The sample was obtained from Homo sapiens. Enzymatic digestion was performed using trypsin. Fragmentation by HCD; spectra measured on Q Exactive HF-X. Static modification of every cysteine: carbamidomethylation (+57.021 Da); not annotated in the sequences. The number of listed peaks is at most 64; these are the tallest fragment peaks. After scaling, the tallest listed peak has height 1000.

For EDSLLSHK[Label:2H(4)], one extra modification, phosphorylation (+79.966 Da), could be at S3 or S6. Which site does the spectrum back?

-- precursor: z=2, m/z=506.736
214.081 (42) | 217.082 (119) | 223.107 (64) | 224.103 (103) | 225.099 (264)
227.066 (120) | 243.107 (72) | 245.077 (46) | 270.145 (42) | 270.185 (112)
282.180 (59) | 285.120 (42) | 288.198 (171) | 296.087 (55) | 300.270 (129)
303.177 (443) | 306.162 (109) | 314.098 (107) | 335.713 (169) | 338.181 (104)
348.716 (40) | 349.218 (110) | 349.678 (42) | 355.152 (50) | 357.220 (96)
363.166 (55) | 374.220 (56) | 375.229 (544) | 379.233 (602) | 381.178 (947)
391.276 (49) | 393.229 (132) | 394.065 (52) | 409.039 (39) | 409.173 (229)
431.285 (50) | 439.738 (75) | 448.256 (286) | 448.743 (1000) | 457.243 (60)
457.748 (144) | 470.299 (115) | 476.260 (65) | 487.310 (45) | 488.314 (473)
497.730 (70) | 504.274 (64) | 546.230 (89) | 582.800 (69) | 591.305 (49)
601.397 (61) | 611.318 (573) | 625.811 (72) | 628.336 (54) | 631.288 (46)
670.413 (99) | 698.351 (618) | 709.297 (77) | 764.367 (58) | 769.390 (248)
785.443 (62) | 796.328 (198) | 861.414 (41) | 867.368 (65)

Position of the modification: S3. Written out: EDS[Phospho]LLSHK[Label:2H(4)]. The observation of y3 at 375.229, y4 at 488.314 and y5 at 601.397 is consistent with S3 and inconsistent with S6.

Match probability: 99%
Fragment ions:
a2 217.08
b2-18 227.07
b2 245.08
y2-18 270.19
y2 288.20
b3-98 314.10
y6-98^2+ 335.71
int. LSH 338.18
y3-18 357.22
y3 375.23
y7-98^2+ 393.23
b3-18 394.07
precursor-98^2+ 457.75
y4-18 470.30
y4 488.31
precursor-18^2+ 497.73
y5 601.40
y6-98 670.41
y7-98 785.44